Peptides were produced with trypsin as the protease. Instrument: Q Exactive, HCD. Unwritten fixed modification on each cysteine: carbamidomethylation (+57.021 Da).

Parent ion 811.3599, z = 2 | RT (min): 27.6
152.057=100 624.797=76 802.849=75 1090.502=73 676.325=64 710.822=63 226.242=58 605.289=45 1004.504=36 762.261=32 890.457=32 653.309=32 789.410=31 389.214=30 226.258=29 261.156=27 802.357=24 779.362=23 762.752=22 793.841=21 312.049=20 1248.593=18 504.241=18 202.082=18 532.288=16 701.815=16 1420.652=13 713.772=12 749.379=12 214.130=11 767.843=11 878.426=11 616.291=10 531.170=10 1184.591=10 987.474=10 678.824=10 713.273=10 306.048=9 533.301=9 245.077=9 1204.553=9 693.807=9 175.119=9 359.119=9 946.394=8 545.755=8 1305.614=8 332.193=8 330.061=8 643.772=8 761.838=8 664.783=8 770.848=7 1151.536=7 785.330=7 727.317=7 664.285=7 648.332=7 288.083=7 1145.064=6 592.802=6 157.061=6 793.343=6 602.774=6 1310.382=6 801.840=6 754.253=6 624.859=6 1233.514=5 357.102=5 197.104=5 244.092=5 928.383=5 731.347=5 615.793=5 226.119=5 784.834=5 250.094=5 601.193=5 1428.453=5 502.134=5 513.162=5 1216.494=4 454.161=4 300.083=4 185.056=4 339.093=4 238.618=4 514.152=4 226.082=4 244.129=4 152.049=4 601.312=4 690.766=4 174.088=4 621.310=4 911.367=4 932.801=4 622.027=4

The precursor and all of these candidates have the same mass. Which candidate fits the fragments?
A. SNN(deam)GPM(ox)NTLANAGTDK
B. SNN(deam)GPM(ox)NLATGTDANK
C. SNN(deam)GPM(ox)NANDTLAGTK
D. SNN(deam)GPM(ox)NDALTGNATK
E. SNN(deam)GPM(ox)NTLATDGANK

Option E. b and y ions with a match: 15 for A, 14 for B, 11 for C, 11 for D and 19 for E.

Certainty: very strong, 99%
What each peak is: 261.156 [y2], 332.193 [y3], 389.214 [y4], 504.241 [y5], 605.289 [y6], 676.325 [y7], 789.410 [y8], 890.457 [y9], 1004.504 [y10], 1151.536 [y11], 1248.593 [y12], 624.797 [y12++], 1305.614 [y13], 653.309 [y13++], 710.822 [y14++], 767.843 [y15++], 202.082 [b2], 946.394 [b9], 1233.514 [b12], 244.129 [y2-NH3], 987.474 [y10-NH3], 1184.591 [y12-CH4SO], 592.802 [y12-CH4SO++], 615.793 [y12-H2O++], 616.291 [y12-NH3++], 621.310 [y13-CH4SO++], 678.824 [y14-CH4SO++], 701.815 [y14-H2O++], 185.056 [b2-NH3], 300.083 [b3-NH3], 357.102 [b4-NH3], 454.161 [b5-NH3], 601.193 [b6-NH3], 928.383 [b9-H2O], 174.088 [a2], 779.362 [prec-CH4SO++], 802.357 [prec-H2O++], 802.849 [prec-NH3++], 244.092 [int(DGA)]